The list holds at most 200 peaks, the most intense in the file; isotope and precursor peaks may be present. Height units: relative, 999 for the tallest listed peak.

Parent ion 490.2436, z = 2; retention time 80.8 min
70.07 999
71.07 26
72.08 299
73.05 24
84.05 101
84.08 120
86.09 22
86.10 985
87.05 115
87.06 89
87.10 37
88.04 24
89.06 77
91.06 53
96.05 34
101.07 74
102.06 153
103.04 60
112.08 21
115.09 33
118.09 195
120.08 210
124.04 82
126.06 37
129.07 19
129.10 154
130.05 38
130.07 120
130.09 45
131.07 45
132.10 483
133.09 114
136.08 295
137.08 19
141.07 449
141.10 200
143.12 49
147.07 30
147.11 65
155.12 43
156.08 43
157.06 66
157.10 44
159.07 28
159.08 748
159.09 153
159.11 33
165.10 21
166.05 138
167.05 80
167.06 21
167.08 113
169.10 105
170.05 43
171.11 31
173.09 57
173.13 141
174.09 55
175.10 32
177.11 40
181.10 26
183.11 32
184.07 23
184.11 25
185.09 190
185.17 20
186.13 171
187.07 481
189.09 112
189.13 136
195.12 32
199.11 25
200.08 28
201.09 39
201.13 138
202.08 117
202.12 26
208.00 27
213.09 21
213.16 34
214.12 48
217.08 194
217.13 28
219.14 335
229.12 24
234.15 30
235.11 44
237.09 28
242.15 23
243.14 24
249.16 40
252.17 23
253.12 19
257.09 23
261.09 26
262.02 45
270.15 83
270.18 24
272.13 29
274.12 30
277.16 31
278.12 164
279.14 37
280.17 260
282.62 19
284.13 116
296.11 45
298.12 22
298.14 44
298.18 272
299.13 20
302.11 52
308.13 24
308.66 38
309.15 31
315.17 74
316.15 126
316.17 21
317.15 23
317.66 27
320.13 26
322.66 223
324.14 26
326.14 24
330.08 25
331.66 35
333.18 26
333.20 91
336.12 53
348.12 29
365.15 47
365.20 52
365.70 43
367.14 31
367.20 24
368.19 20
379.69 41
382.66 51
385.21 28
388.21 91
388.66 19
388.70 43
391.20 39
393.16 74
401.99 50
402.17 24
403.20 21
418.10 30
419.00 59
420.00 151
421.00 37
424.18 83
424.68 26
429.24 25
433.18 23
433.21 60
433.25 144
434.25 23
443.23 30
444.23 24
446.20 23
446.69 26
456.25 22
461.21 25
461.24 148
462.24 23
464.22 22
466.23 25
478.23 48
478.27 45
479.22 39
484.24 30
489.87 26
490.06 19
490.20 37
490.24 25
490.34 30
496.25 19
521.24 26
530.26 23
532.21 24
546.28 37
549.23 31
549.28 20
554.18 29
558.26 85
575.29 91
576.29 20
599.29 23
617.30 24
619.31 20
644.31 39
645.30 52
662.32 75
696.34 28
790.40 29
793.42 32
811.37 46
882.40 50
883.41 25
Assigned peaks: y1 +L at 132.10 | y2 +S at 219.14 | y3 +N at 333.18 | y4 +Y at 496.25 | y6 +SL at 696.34 | y7 +P at 793.42 | b2 +GE at 187.07 | b3 +P at 284.13 | b5 +SL at 484.24 | y2-H2O at 201.13 | y3-H2O at 315.17 | y3-NH3 at 316.15 | y4-H2O at 478.23 | y4-NH3 at 479.22 | b5-H2O at 466.23 | a2 at 159.08 | a5 at 456.25 | p^2+ at 490.24 | int PSL-H2O at 280.17 | int PSL at 298.18 | int YNS at 365.15 | int LYN at 391.20 | int PSLY at 461.24 | int PSLYN at 575.29 | int PSLYNS at 662.32 | P immonium at 70.07 | E-H2O immonium at 84.05 | L/I immonium at 86.10 | N immonium at 87.06 | E immonium at 102.06 | Y immonium at 136.08 | P immonium isotope at 71.07 | L/I immonium isotope at 87.10 | Y immonium isotope at 137.08 | y3-H2O isotope at 316.17 | y3-NH3 isotope at 317.15 | int PSLY isotope at 462.24 | int PSLYN isotope at 576.29
Sequence: GEPSLYNSL, very likely
Chemical formula: C43H66N10O16
Precursor mass error: +7.0 ppm
Order not shown by the fragments: G1-E2, S4-L5

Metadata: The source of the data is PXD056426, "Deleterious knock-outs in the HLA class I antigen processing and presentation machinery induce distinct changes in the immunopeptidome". Species sampled: Homo sapiens. Sample conditions: strain: HAP1; material: cultured cells; extract: HLA class I immunopeptides (W6/32 immunoprecipitation). These are peptides measured without any protease digest. Acquired on Q Exactive HF with HCD.